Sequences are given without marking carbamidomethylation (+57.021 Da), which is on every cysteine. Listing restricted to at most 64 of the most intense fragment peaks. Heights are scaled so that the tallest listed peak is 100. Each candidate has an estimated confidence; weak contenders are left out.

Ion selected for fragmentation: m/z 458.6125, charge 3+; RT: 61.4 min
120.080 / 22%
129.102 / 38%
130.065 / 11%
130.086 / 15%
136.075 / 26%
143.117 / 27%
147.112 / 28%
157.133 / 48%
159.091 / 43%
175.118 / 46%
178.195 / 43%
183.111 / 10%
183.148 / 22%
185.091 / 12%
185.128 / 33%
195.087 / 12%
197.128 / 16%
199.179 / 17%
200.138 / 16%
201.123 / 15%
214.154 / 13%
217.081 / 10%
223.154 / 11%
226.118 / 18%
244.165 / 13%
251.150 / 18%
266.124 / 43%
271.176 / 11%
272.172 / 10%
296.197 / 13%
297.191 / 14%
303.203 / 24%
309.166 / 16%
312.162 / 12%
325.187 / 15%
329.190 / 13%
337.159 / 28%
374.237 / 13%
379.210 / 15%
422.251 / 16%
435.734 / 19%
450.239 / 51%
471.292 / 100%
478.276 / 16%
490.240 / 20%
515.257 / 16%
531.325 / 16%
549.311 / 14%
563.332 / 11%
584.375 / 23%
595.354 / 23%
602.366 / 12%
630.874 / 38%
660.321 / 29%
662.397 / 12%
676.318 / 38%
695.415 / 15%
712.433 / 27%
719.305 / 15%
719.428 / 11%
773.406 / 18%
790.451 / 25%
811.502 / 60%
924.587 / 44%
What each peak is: 147.112 -> y1 +K; 303.203 -> y3 +GV; 374.237 -> y4 +A; 471.292 -> y5 +P; 584.375 -> y6 +L; 712.433 -> y7 +Q; 811.502 -> y8 +V; 924.587 -> y9 +L; 531.325 -> y10^2+ +H; 595.354 -> y12^2+ +AG; 630.874 -> y13^2+ +A; 185.128 -> b2 +LA; 450.239 -> b5 +AGH; 563.332 -> b6 +L; 662.397 -> b7 +V; 790.451 -> b8 +Q; 129.102 -> y1-H2O; 130.086 -> y1-NH3; 695.415 -> y7-NH3; 157.133 -> a2; 422.251 -> a5; 195.087 -> internal GH; 223.154 -> internal HL-CO; 226.118 -> internal PAG; 251.150 -> internal HL; 266.124 -> internal AGH; 325.187 -> internal PAGV; 337.159 -> internal AAGH; 379.210 -> internal AGHL; 478.276 -> internal HLVQ
Peptide candidates: {"LAAGHLVQLPAGVK": "99%"}
PTMs: none | Formula: C63H108N18O16 | Calculated monoisotopic mass: 1372.8191 Da | Precursor mass error: -2.5 ppm | Share of listed intensity explained: 57% | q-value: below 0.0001 | Protein match: Lanosterol 14-alpha demethylase (CYP51A1, Q16850) | Location: 52-65 | Protein's organism: Homo sapiens | Neutral mass: 1372.816 Da | Residues the ladder does not order: A3-G4, G12-V13

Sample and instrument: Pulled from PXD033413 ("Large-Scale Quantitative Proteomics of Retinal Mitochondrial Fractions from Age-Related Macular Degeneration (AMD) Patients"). Sample origin: Homo sapiens. Conditions of this sample: material: retinal pigment epithelium, organelle-enriched fraction; clinical group: early AMD (Minnesota Grading System stage 2). Protein digestion was performed with trypsin. Acquisition instrument: Orbitrap Fusion Lumos.